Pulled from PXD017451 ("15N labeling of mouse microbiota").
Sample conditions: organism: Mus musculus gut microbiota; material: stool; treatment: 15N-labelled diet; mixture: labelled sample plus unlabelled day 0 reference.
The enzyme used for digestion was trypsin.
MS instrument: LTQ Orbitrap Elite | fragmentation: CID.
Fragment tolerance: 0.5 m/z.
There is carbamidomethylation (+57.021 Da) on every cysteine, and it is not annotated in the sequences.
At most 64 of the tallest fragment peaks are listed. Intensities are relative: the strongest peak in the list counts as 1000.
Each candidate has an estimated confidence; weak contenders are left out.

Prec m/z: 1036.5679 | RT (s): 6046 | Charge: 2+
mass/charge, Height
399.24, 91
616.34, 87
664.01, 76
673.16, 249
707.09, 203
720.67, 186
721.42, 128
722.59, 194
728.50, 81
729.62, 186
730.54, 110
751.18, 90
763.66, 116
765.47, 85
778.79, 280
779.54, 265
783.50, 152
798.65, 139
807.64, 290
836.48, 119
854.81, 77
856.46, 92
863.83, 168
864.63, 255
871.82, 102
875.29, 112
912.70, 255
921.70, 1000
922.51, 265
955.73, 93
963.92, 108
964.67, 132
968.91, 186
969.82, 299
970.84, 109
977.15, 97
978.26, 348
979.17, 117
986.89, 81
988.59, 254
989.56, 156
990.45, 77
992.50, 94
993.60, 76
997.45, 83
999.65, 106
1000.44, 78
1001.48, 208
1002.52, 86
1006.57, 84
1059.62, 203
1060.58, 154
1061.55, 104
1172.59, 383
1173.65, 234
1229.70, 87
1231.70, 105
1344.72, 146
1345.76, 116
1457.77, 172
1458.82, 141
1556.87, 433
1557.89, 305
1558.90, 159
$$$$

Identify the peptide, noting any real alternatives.
LGANHPMGPLALGDLVGLDIV
Reliability: 99%

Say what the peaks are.
b(14)-H2O++ at 664.01; b(7) at 721.42; y(7) at 728.50; b(15)++ at 729.62; b(17)++ at 807.64; b(19)++ at 921.70; b(20)++ at 978.26; b(10) at 988.59; b(10) M+1 at 989.56; b(11) at 1059.62; b(11) M+1 at 1060.58; b(12) at 1172.59; b(12) M+1 at 1173.65; b(13) at 1229.70; b(14) at 1344.72; b(14) M+1 at 1345.76; b(15) at 1457.77; b(15) M+1 at 1458.82; b(16) at 1556.87; b(16) M+1 at 1557.89

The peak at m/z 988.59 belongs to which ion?
m/z 988.59 represents b(10), namely the first 10 residues (LGANHPMGPL), charge 1+.